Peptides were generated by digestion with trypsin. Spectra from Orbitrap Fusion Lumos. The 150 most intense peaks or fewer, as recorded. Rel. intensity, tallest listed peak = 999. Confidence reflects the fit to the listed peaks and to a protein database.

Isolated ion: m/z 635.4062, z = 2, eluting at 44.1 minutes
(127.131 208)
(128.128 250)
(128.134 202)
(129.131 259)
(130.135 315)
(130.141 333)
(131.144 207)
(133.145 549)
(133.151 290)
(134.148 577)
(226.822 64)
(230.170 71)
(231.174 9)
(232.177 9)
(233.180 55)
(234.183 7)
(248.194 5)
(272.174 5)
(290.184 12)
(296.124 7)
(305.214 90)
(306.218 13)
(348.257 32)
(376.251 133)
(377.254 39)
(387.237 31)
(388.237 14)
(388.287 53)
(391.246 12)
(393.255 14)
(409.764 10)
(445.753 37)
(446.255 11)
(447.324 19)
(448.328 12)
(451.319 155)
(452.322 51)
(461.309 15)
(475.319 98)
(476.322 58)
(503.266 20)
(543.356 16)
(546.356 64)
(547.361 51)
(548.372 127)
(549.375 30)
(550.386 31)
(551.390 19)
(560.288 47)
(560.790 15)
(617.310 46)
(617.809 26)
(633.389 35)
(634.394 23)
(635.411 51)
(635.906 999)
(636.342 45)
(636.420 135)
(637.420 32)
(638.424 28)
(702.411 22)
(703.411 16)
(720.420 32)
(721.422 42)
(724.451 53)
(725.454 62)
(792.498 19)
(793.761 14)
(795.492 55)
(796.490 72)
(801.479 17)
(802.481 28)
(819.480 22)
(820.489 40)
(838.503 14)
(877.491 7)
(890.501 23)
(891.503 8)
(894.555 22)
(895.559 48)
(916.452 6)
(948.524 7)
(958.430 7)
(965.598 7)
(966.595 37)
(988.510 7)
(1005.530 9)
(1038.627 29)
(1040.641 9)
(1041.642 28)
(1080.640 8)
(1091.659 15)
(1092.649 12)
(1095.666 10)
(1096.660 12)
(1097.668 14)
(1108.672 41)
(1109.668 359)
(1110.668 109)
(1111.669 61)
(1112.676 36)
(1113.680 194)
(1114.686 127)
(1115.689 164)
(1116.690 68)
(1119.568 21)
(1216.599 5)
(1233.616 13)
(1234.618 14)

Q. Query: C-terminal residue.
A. K (lysine).

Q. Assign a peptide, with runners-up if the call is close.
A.
* (tmtpro)-AVASSVK(tmtpro) [0.99]

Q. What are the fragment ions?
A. reporter ion = 134.148, reporter ion = 133.145, reporter ion = 130.141, reporter ion = 130.135, reporter ion = 133.151, reporter ion = 129.131, reporter ion = 128.128, reporter ion = 127.131, reporter ion = 131.144, reporter ion = 128.134, y_1 = 451.319, b_1 = 376.251, b_2 = 475.319, tag ion = 305.214, b_3 = 546.356, b_2 isotope = 476.322, y_5 = 795.492, y_4 = 724.451, y_1 isotope = 452.322, b_1 isotope = 377.254, b_4 = 633.389, b_5 = 720.420, a_1 = 348.257, y_2 = 550.386, b_4 isotope = 634.394, y_6 = 894.555, b_6 = 819.480, b_5-H2O = 702.411, y_2 isotope = 551.390, a_2 = 447.324, b_6-H2O = 801.479, b_5-H2O isotope = 703.411, tag ion isotope = 306.218, a_2 isotope = 448.328

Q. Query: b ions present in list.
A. b1, b2, b3, b4, b5 and b6.

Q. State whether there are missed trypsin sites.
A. It has none.

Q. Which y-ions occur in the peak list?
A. y1, y2, y4, y5 and y6.

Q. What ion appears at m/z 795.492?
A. Ion y_5 is the peak at m/z 795.492: the last 5 residues (ASSVK), charge 1+.